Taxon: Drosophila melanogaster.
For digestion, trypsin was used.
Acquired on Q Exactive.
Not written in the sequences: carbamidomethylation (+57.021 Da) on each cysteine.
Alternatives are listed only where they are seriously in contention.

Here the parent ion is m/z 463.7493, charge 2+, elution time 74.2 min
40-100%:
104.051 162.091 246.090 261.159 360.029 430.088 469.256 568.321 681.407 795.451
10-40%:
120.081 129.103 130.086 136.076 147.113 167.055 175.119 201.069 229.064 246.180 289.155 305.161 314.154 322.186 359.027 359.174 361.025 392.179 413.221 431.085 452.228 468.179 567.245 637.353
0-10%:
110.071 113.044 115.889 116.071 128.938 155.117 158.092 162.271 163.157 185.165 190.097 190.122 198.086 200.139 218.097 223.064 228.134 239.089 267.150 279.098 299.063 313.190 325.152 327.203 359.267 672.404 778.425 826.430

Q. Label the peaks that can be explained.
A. 469.256 y3; 104.051 imm. M; 246.090 b2; 681.407 y5; 568.321 y4; 795.451 y6; 175.119 y1; 120.081 imm. F; 229.064 b2-NH3; 305.161 y2-NH3; 359.174 b3; 452.228 y3-NH3; 322.186 y2; 778.425 y6-NH3; 200.139 NL-CO internal; 218.097 a2; 158.092 y1-NH3; 228.134 NL internal; 327.203 NLV internal

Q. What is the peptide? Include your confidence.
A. MNLVFFR [0.99]

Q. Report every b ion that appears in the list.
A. b2 and b3.

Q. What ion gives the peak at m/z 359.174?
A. Identity of m/z 359.174: b3 - the first 3 residues (MNL), charge 1+.

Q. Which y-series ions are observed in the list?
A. y1, y2, y3, y4, y5 and y6.

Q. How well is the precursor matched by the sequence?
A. Error in ppm: -0.4 (calculated m/z 463.7495).